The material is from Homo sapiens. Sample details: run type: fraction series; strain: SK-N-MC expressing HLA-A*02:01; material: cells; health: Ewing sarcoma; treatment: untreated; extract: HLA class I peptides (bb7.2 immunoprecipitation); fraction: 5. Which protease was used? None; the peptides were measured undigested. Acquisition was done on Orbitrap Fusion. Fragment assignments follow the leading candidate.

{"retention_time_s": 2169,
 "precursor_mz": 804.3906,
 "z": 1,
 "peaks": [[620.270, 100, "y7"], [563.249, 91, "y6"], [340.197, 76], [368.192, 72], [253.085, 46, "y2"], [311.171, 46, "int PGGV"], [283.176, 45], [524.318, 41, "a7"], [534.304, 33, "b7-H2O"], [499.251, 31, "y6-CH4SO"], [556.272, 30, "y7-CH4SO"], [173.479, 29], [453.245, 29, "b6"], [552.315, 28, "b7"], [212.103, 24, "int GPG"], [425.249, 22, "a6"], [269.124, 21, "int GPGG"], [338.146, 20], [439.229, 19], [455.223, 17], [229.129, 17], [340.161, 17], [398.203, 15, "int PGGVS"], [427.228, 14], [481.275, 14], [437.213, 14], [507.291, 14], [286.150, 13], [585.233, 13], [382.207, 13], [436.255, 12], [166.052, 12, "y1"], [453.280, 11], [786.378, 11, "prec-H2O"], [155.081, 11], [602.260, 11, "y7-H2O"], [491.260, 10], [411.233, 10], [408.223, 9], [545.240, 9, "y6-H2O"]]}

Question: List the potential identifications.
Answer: ALGPGGVSM(ox)
Estimated probability: 99%

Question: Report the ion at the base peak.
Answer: That's y7 at m/z 620.270, in other words the last 7 residues (GPGGVSM), charge 1+.

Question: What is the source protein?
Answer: Surfeit locus protein 4 (SURF4, O15260), residues 254 to 262.